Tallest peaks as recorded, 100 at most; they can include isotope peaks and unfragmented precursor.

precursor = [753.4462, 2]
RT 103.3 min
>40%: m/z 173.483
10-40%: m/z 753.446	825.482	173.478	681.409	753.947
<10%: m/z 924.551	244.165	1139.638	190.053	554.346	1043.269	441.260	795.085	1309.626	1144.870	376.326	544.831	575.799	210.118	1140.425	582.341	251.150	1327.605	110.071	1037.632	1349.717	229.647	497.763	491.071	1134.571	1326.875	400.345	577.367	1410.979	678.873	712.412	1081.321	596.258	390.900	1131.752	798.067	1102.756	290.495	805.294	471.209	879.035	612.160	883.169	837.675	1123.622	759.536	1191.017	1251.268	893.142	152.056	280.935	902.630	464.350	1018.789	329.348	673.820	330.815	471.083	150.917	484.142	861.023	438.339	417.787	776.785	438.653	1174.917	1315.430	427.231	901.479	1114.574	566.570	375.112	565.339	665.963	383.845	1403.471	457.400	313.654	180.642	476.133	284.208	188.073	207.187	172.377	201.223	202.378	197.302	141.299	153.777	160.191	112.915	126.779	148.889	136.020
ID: FALHLVPSGILNPK [highly likely]
PTMs: none
Molecular formula: C72H116N18O17
Monoisotopic mass: 1504.8766 Da
Mass error: +0.8 ppm
Share of listed intensity explained: 20%
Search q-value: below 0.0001
Organism: Chlamydomonas reinhardtii
Observed mass: 1504.878 Da
Stretches of unproven order: F1-H4, P7-N12, P13-K14
What each peak is: 244.165 y2 | 825.482 y8 | 924.551 y9 | 1037.632 y10 | 582.341 b5 | 681.409 b6 | 554.346 a5 | 753.446 prec++ | 110.071 H immonium | 753.947 prec++ M+1

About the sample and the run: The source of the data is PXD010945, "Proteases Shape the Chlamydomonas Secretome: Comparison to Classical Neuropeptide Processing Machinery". Source species: Chlamydomonas reinhardtii. Protein cleavage by trypsin. Instrument: Orbitrap Fusion, HCD.